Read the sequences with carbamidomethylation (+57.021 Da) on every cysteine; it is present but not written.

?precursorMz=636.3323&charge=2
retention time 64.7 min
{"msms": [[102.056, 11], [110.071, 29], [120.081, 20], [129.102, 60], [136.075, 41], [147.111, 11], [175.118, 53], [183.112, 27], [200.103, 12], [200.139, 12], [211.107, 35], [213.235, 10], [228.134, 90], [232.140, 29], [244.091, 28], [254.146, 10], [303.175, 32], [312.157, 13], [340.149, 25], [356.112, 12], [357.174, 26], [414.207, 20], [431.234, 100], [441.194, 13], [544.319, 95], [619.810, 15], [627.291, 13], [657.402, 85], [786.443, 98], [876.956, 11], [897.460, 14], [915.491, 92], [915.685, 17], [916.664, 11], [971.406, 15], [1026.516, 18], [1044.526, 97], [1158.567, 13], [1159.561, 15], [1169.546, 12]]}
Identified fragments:
y1	175.118
y2	303.175
y3	431.234
y4	544.319
y5	657.402
y6	786.443
y7	915.491
y8	1044.526
y9	1158.567
b2	228.134
b3	357.174
y3-NH3	414.207
y8-H2O	1026.516
b2-NH3	211.107
b3-NH3	340.149
a2	200.139
NE internal	244.091
Imm-E	102.056
y9 13C	1159.561
Sequences that fit: {"LNEEELIQQR": 0.99}
Chemical formula: C53H90N16O20; Calculated monoisotopic mass: 1270.6517 Da; Backbone bonds with an ion: 9 of 9; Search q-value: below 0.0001; Protein's organism: Bacillus atrophaeus

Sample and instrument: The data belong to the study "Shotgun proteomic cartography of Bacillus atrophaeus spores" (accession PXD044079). The sample was prepared from Bacillus atrophaeus ATCC 9372. Sample details: strain: ATCC 9372; material: spores; extract: SDS-PAGE single band, trypsin digest. Protease for the digest: trypsin. Measured on Q Exactive HF.